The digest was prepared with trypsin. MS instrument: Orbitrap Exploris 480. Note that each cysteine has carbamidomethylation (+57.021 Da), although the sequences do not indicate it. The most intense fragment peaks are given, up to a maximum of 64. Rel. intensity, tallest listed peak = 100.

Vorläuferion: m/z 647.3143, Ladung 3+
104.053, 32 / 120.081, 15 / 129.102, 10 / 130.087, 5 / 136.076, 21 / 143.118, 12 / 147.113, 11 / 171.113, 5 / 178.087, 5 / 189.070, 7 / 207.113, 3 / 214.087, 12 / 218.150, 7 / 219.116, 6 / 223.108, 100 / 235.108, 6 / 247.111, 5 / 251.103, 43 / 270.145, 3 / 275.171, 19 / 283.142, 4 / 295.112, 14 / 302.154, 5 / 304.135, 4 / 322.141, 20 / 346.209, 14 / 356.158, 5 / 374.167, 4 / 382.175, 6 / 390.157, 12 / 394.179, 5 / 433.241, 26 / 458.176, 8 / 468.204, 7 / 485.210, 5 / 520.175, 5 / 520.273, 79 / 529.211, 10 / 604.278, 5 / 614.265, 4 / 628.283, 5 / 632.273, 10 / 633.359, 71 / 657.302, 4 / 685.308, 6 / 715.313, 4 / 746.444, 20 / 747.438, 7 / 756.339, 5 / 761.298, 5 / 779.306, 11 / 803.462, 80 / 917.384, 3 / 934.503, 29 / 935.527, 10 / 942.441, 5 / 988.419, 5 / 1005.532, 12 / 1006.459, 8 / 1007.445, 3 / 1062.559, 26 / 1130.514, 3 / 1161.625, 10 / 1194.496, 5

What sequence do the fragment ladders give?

Precursor (3+) at m/z 647.3143: neutral mass 1938.921 Da.

y ladder (C-terminus first), start = water + proton (19.018):
y1 147.113: +128.095 = K
y2 218.150: +71.037 = A
y3 275.171: +57.021 = G
y4 346.209: +71.038 = A
y5 433.241: +87.032 = S
y6 520.273: +87.032 = S
y7 633.359: +113.086 = L/I
y8 746.444: +113.085 = L/I
y9 803.462: +57.018 = G
y10 934.503: +131.041 = M
y11 1005.532: +71.029 = A
y12 1062.559: +57.027 = G
y13 1161.625: +99.066 = V
Gap from the last y ion to MH+: 778.30 = a gap that this step does not resolve

b series (read from the N-terminus; start 1.007, a proton):
b2 251.103: +250.096 = possibly S + Y
b3 322.141: +71.038 = A
b5 632.273: +310.132 = possibly F + Y
b6 779.306: +147.033 = M(+15.99)
b? 1194.496: +415.190 = a gap that this step does not resolve

Result: <gap 250.096>A<gap 310.132>M(ox)VGAMGLLSSAGAK, incomplete where a mass is shown. Read L as L or I.

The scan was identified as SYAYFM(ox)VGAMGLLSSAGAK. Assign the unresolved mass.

The gap of 250.096 is SY, calculated 250.095.
The gap of 310.132 is YF, calculated 310.132.
The peptide's calculated mass is 1938.922 Da.

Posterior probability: 0.99
Labelled peaks:
M immonium: 104.053
F immonium: 120.081
y1-H2O: 129.102
y1-NH3: 130.087
Y immonium: 136.076
internal-GL-CO: 143.118
y1: 147.113
internal-GL: 171.113
internal-MG: 189.070
internal-YA-CO: 207.113
y2: 218.150
internal-M(ox)V-CO: 219.116
a2: 223.108
internal-YA: 235.108
internal-M(ox)V: 247.111
b2: 251.103
y3: 275.171
internal-FM(ox): 295.112
internal-MGL: 302.154
internal-M(ox)VG: 304.135
b3: 322.141
y4: 346.209
internal-AYF: 382.175
internal-FM(ox)V: 394.179
y5: 433.241
internal-YFM(ox): 458.176
y6: 520.273
internal-AYFM(ox): 529.211
a5: 604.278
b5-H2O: 614.265
b5: 632.273
y7: 633.359
b6-CH4SO: 715.313
y8: 746.444
b6-H2O: 761.298
b6: 779.306
y9: 803.462
b8-H2O: 917.384
y10: 934.503
b9-CH4SO: 942.441
b9-H2O: 988.419
y11: 1005.532
y12: 1062.559
y13: 1161.625
b11: 1194.496